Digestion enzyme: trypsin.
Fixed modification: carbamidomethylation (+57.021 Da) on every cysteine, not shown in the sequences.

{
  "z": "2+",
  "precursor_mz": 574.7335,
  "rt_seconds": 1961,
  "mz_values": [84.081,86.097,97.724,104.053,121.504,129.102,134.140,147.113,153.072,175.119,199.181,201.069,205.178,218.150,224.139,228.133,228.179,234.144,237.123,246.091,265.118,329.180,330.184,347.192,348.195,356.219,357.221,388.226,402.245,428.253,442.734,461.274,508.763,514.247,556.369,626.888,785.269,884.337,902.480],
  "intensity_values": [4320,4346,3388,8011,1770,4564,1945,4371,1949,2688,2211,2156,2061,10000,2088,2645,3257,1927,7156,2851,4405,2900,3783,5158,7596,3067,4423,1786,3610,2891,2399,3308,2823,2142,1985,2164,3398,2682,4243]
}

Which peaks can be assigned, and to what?
147.113 y1 +K, 234.144 y2 +S, 785.269 y6, 884.337 y7 +V, 265.118 b2 +TY, 129.102 y1-18, 237.123 a2, 84.081 imm. K-17, 104.053 imm. M

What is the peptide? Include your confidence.
TYVCEDM(+15.99)SK - 0.99

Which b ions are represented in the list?
b2.

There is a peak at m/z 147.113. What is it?
m/z 147.113: y1, the last residue (K), charge 1+.

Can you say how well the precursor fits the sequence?
Computed m/z 574.7336, giving -0.1 ppm error.